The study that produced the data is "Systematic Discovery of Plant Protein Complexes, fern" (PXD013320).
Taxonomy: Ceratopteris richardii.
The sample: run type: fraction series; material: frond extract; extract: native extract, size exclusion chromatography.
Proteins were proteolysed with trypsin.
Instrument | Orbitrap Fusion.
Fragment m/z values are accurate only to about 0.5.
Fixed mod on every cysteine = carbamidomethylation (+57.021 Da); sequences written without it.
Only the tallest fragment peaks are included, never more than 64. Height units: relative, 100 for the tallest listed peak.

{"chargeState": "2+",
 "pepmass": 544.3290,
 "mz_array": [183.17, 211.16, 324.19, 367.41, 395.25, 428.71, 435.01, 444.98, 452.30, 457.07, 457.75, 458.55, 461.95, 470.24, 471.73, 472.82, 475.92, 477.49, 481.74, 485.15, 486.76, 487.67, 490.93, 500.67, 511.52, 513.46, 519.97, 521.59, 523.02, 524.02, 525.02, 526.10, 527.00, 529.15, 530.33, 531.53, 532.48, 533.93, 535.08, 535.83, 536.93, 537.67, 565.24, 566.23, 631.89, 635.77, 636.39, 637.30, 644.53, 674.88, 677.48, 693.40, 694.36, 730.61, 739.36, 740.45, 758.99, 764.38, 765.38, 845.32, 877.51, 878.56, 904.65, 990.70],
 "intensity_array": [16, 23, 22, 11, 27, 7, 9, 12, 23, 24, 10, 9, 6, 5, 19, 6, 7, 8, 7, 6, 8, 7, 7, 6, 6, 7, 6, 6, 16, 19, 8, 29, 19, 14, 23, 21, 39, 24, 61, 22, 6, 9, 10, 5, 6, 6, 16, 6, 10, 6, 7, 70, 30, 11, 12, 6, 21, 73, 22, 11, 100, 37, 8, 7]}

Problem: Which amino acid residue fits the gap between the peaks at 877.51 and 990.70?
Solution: Gap 113.19: leucine or isoleucine (L/I), residue mass 113.08.

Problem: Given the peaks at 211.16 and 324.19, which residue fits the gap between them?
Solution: Observed difference: 113.03. Matching residue: leucine or isoleucine (L/I). Residue mass: 113.08.

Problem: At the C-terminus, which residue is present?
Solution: Lysine, K.

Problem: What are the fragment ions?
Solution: 565.24 y5 | 693.40 y7 | 764.38 y8 | 877.51 y9 | 990.70 y10 | 211.16 b2 | 324.19 b3 | 183.17 a2 | 395.25 y3 or b4 | 452.30 b5 or y4 | 636.39 y6 or b7 | 535.08 parent-H2O^2 | 694.36 y7 iso1 | 765.38 y8 iso1 | 878.56 y9 iso1

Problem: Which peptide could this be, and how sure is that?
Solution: PLLAGALGTFK, confident, 99%

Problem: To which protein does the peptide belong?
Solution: 6,7-dimethyl-8-ribityllumazine synthase (KP509_26G026400, A0A8T2RLT6), residues 109 to 119.

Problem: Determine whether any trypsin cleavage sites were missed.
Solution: The peptide contains none.

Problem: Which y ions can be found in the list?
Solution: y5, y7, y8, y9 and y10.

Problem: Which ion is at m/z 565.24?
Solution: m/z 565.24, ion y5, the last 5 residues (LGTFK), charge 1+.